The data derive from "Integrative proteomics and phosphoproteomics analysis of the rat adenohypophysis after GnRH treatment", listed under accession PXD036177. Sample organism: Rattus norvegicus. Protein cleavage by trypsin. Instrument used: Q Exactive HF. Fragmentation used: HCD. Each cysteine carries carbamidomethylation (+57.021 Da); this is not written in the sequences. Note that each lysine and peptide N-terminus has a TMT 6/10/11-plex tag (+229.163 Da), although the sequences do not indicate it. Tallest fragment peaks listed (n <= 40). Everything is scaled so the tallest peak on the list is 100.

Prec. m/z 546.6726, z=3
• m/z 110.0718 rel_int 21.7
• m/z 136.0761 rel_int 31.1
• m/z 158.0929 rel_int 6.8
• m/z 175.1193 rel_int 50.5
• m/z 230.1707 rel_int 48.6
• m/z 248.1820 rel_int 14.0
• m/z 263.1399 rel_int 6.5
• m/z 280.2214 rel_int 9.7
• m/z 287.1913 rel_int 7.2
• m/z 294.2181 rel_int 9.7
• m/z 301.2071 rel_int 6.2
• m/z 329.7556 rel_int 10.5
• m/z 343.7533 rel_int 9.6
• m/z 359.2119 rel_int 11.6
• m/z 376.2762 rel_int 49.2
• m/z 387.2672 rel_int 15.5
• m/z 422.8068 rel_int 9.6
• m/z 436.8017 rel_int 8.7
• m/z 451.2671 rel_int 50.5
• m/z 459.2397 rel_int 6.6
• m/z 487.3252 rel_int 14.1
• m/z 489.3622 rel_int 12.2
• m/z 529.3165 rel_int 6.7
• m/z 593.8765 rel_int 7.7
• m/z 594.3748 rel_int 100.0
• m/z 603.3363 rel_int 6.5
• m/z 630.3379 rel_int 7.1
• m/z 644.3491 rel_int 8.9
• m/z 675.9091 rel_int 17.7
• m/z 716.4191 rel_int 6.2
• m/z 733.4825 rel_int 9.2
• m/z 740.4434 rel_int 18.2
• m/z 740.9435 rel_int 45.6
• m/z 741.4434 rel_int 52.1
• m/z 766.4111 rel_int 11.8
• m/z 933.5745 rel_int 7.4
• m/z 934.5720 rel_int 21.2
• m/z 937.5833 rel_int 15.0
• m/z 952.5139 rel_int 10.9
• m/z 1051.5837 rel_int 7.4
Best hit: KVSVTVDYIR - 0.99
Modifications: only the fixed ones
Chemical formula: C69[13C]8H130N16[15N]2O20
Monoisotopic mass: 1636.9918 Da
Share of listed intensity explained: 51%
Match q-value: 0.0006
Source protein: Staphylococcal nuclease domain-containing protein 1 (Snd1, Q66X93)
Organism: Rattus norvegicus
Observed mass: 1636.996 Da
Order not fixed by the main ion series: V6-D7
Fragment annotation:
• m/z 110.0718 rel_int 21.7 label ?
• m/z 136.0761 rel_int 31.1 label imm Y
• m/z 158.0929 rel_int 6.8 label y_1-NH3
• m/z 175.1193 rel_int 50.5 label y_1
• m/z 230.1707 rel_int 48.6 label cleaved tag
• m/z 248.1820 rel_int 14.0 label ?
• m/z 263.1399 rel_int 6.5 label ?
• m/z 280.2214 rel_int 9.7 label ?
• m/z 287.1913 rel_int 7.2 label ?
• m/z 294.2181 rel_int 9.7 label b_1(2+)
• m/z 301.2071 rel_int 6.2 label ?
• m/z 329.7556 rel_int 10.5 label ?
• m/z 343.7533 rel_int 9.6 label b_2(2+)
• m/z 359.2119 rel_int 11.6 label ?
• m/z 376.2762 rel_int 49.2 label ?
• m/z 387.2672 rel_int 15.5 label b_3(2+)
• m/z 422.8068 rel_int 9.6 label ?
• m/z 436.8017 rel_int 8.7 label b_4(2+)
• m/z 451.2671 rel_int 50.5 label y_3
• m/z 459.2397 rel_int 6.6 label ?
• m/z 487.3252 rel_int 14.1 label b_5(2+)
• m/z 489.3622 rel_int 12.2 label ?
• m/z 529.3165 rel_int 6.7 label ?
• m/z 593.8765 rel_int 7.7 label ?
• m/z 594.3748 rel_int 100.0 label b_7(2+)
• m/z 603.3363 rel_int 6.5 label ?
• m/z 630.3379 rel_int 7.1 label ?
• m/z 644.3491 rel_int 8.9 label ?
• m/z 675.9091 rel_int 17.7 label b_8(2+)
• m/z 716.4191 rel_int 6.2 label ?
• m/z 733.4825 rel_int 9.2 label ?
• m/z 740.4434 rel_int 18.2 label ?
• m/z 740.9435 rel_int 45.6 label ?
• m/z 741.4434 rel_int 52.1 label ?
• m/z 766.4111 rel_int 11.8 label y_6
• m/z 933.5745 rel_int 7.4 label ?
• m/z 934.5720 rel_int 21.2 label ?
• m/z 937.5833 rel_int 15.0 label ?
• m/z 952.5139 rel_int 10.9 label y_8
• m/z 1051.5837 rel_int 7.4 label y_9